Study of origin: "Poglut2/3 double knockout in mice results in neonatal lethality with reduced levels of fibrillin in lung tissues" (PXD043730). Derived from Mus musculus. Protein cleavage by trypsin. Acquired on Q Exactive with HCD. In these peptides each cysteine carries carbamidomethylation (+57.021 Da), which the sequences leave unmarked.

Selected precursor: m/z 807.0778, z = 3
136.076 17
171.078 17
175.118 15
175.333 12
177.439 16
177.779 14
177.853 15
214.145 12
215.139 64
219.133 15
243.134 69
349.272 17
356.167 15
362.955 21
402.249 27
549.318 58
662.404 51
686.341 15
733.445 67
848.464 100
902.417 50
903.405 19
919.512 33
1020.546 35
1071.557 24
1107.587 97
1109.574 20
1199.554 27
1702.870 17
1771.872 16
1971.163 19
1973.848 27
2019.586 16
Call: ELMGPWNKNEISTADAIFVQR
ID confidence: 0.99
Alternative assignments: none
Chemical formula: C107H167N29O33S
Precursor mass error: +4.7 ppm
Cleavages seen: 11 of 20
Source protein: Plasminogen activator inhibitor 1 (Serpine1, P22777)
Location: 104-124
Protein's organism: Mus musculus
Order not shown by the fragments: E1-L2, M3-E10, V19-Q20
Peaks accounted for: 848.46 (y7); 1107.59 (y10); 243.13 (b2); 733.45 (y6); 215.14 (a2); 549.32 (y4); 662.40 (y5); 1020.55 (y9); 919.51 (y8); 1199.55 (b10); 402.25 (y3); 175.12 (y1); 356.17 (b3-H2O)